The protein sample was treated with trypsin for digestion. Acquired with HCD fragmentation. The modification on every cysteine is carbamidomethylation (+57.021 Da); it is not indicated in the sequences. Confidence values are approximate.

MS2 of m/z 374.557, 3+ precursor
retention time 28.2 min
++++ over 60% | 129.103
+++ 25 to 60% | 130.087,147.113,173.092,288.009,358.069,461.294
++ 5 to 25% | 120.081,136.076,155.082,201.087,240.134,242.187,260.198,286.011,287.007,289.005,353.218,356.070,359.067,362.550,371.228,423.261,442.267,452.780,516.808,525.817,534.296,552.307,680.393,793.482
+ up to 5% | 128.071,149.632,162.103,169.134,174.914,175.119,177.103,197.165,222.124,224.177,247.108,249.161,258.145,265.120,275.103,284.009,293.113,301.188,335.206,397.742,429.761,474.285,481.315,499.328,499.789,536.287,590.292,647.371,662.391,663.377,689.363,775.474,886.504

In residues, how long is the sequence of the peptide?
Residue count: 9.

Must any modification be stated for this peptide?
Modifications to report: none.

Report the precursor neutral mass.
In daltons, 1120.649, from (m/z − 1.00728) × 3.

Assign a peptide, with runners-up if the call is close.
AEKLKEYLK
Conf.: 0.99
Could also be: n/a

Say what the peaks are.
129.103 = y(1)-H2O, 130.087 = y(1)-NH3, 136.076 = imm(Y), 147.113 = y(1), 173.092 = a(2), 201.087 = b(2), 240.134 = internal-EK-H2O, 242.187 = y(2)-H2O, 258.145 = internal-EK, 260.198 = y(2), 265.120 = internal-EY-CO, 275.103 = internal-EY-H2O, 293.113 = internal-EY, 301.188 = a(3), 353.218 = internal-EKL-H2O, 371.228 = internal-EKL, 423.261 = y(3), 442.267 = b(4), 452.780 = y(7)-NH3++, 461.294 = y(7)++, 499.328 = internal-EKLK, 516.808 = y(8)-H2O++, 525.817 = y(8)++, 534.296 = y(4)-H2O, 552.307 = y(4), 662.391 = y(5)-H2O, 663.377 = y(5)-NH3, 680.393 = y(5), 775.474 = y(6)-H2O, 793.482 = y(6)

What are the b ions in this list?
b2 and b4.

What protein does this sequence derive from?
Vacuolar protein sorting-associated protein 4B (VPS4B, O75351), residues 69 to 77.